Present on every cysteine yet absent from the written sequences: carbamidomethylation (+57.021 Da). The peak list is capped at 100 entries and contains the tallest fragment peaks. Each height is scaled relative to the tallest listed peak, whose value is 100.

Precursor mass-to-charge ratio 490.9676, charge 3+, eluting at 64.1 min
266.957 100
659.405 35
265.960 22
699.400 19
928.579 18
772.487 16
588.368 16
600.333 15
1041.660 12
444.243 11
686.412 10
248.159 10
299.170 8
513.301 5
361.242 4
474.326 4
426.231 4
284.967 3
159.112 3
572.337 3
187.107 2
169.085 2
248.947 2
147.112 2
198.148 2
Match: VSDKLGVIANLLTK
ID confidence: almost certain
Modifications: none
Theoretical neutral mass: 1469.8817 Da
Share of listed intensity explained: 57%
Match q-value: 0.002
Neutral mass: 1469.881 Da
Fragment matches: y(1) 147.112 | a(2) 159.112 | b(2) 187.107 | y(2) 248.159 | internal IAN 299.170 | y(3) 361.242 | internal SDKL 444.243 | y(4) 474.326 | a(6) 572.337 | y(5) 588.368 | b(6) 600.333 | y(6) 659.405 | y(13)++ 686.412 | b(7) 699.400 | y(7) 772.487 | y(9) 928.579 | y(10) 1041.660

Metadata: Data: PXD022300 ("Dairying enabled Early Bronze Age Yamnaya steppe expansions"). The sample: organism: Homo sapiens; material: dental calculus (ancient). The proteins were cleaved with trypsin. Acquired on Q Exactive HF.